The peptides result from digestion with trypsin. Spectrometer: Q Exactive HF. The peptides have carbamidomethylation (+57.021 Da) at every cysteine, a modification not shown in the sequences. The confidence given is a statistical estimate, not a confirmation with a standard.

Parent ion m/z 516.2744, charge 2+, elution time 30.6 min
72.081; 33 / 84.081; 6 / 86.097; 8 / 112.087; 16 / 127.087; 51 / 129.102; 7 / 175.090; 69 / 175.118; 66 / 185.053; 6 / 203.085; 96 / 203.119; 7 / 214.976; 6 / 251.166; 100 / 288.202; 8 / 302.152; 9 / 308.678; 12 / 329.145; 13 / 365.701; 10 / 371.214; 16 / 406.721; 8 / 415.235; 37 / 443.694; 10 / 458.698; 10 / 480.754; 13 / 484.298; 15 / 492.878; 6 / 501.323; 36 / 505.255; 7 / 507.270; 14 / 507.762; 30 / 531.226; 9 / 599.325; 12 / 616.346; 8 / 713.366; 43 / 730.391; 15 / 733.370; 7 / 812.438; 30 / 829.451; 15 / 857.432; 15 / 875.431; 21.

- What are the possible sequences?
  AMVNDLGRR
Confidence in the match: 0.99

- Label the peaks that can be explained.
  72.081: Imm-V | 86.097: Imm-L/I | 112.087: Imm-R-NH3 | 175.090: a2 | 175.118: y1 | 203.085: b2 | 251.166: y4²⁺ | 302.152: b3 | 308.678: y5²⁺ | 329.145: int(VND) | 365.701: y6²⁺ | 371.214: y3-NH3 | 406.721: y7-NH3²⁺ | 415.235: y7²⁺ | 480.754: y8²⁺ | 484.298: y4-NH3 | 501.323: y4 | 507.270: precursor-H2O²⁺ | 507.762: precursor-NH3²⁺ | 531.226: b5 | 599.325: y5-NH3 | 616.346: y5 | 713.366: y6-NH3 | 730.391: y6 | 812.438: y7-NH3 | 829.451: y7 | 857.432: b8